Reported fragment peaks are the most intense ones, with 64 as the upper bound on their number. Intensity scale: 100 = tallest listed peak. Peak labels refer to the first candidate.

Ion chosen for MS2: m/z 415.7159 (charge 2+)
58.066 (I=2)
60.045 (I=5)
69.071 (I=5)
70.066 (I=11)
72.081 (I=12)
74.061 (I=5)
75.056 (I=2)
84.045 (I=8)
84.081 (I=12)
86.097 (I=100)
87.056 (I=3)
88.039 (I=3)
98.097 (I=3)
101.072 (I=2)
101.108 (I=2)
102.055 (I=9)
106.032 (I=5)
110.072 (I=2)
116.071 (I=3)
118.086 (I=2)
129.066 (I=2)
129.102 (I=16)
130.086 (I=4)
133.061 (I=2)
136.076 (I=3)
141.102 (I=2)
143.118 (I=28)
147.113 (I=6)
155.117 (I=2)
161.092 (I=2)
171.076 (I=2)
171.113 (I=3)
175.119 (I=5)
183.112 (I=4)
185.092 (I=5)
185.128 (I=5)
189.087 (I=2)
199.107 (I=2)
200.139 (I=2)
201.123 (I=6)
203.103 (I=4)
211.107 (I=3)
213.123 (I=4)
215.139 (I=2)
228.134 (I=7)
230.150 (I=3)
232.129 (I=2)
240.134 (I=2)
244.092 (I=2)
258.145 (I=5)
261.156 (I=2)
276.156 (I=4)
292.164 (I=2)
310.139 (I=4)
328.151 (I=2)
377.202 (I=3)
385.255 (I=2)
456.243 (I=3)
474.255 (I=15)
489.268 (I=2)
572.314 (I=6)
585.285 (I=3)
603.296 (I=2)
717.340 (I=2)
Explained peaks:
ion	m/z
y1 +K	147.11
y2 +E	276.16
y3 +T	377.20
y4 +P	474.26
y5 +E	603.30
y6 +N	717.34
b2 +IN	228.13
y1-H2O	129.10
y1-NH3	130.09
y2-H2O	258.15
y4-H2O	456.24
y5-H2O	585.29
b2-NH3	211.11
a2	200.14
int PT-CO	171.11
int PT	199.11
int NE	244.09
int EPT-H2O	310.14
int EPT	328.15
P immonium	70.07
T immonium	74.06
E-H2O immonium	84.05
K-NH3 immonium	84.08
L/I immonium	86.10
N immonium	87.06
K immonium	101.11
E immonium	102.06
Candidate peptides:
1) INEPTEK, confident, 99%
PTMs: none | Formula: C35H59N9O14 | Calculated mass: 829.4181 Da | Precursor error: -1.1 ppm | Intensity explained: 62% | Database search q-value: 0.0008 | Species: Danio rerio

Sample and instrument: Sample from Danio rerio. Recorded for this sample: material: whole larvae; time: 6 days post fertilization. The proteins were cleaved with trypsin. Analysis was carried out on Q Exactive.